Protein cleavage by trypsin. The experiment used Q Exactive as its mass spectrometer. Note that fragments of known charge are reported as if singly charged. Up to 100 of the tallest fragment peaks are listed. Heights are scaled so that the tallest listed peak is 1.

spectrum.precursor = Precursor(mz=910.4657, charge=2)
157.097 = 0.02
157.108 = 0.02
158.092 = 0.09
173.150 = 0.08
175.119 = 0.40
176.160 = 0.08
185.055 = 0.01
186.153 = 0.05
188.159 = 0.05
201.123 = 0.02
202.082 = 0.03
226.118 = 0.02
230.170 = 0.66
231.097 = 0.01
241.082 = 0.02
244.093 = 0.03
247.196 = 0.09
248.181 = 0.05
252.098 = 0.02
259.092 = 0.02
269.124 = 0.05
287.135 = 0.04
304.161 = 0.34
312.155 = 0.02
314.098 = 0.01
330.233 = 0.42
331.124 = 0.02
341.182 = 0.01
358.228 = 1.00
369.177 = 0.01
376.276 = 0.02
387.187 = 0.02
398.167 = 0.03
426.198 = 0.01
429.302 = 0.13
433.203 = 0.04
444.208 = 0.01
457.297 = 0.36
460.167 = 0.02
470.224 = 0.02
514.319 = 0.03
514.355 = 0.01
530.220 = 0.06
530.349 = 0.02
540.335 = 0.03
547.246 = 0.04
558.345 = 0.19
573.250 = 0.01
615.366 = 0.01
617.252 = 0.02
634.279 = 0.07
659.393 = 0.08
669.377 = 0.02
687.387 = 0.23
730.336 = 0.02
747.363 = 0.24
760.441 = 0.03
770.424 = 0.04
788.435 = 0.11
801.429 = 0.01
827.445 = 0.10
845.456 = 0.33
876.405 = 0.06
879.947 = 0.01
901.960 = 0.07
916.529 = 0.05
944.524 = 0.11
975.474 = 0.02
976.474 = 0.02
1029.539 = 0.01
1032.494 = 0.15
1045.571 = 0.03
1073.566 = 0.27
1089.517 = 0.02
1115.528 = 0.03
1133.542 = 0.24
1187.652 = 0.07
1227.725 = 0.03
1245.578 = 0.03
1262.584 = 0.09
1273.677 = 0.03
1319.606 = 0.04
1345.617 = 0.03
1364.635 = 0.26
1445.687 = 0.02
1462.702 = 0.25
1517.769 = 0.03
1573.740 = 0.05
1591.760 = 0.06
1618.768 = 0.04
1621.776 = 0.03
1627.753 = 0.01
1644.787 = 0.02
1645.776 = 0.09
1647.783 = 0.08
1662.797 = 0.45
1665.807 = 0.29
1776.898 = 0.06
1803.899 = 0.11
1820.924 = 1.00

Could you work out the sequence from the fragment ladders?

For precursor m/z 910.4657 and charge 2+: neutral mass 1818.917 Da.

Take water plus a proton (19.018) as the start and read the y series from the C-terminus:
y1 175.119: +156.101 = R
y2 304.161: +129.042 = E
y3 433.203: +129.042 = E
y4 547.246: +114.043 = N
y5 634.279: +87.033 = S
y6 747.363: +113.084 = L/I
y7 876.405: +129.042 = E
y8 975.474: +99.069 = V
y9 1032.494: +57.020 = G
y10 1133.542: +101.048 = T
y11 1262.584: +129.042 = E
y13 1462.702: +200.118 = possibly L/I + S, or T + V
MH+ - last y ion: 357.22 = Q with the terminal +229.16

b ions: N-terminus first, starting mass one proton (1.007):
b1 358.228: +357.221 = Q with the terminal +229.16
b2 457.297: +99.069 = V
b3 558.345: +101.048 = T
b4 687.387: +129.042 = E
b5 788.435: +101.048 = T
b6 845.456: +57.021 = G
b7 944.524: +99.068 = V
b8 1073.566: +129.042 = E
b10 1273.677: +200.111 = possibly L/I + S, or T + V

Peptide match [+229.1629]-QVTETGVELSNEER; calc. mass 1818.916 Da. These steps cannot tell L from I.

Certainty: 99%
Marked peaks:
b1+: 358.23
whole tag: 230.17
a1+: 330.23
y1+: 175.12
b2+: 457.30
y2+: 304.16
b6+: 845.46
b8+: 1073.57
y13+: 1462.70
y10+: 1133.54
y6+: 747.36
b4+: 687.39
b3+: 558.35
y9+: 1032.49
a2+: 429.30
b5+: 788.44
b7+: 944.52
b6-H2O+: 827.45
y11+: 1262.58
y1-NH3+: 158.09
a4+: 659.39
y5+: 634.28
y4-NH3+: 530.22
y7+: 876.41
a7+: 916.53
y4+: 547.25
y2-NH3+: 287.14
y3+: 433.20
b5-H2O+: 770.42
b3-H2O+: 540.34
internal-SN: 202.08
a5+: 760.44
y12-H2O+: 1345.62
internal-NE: 244.09
y10-H2O+: 1115.53
a8+: 1045.57
b10+: 1273.68
internal-ETGV: 387.19
internal-SNE: 331.12
y6-NH3+: 730.34
b4-H2O+: 669.38
a3+: 530.35
y5-NH3+: 617.25
internal-VT: 201.12
y1-H2O+: 157.11
internal-EE: 259.09
y8+ isotope: 976.47
internal-GV: 157.10
internal-EE-H2O: 241.08
internal-SNEE: 460.17
y8+: 975.47
internal-ELSN: 444.21
internal-TE: 231.10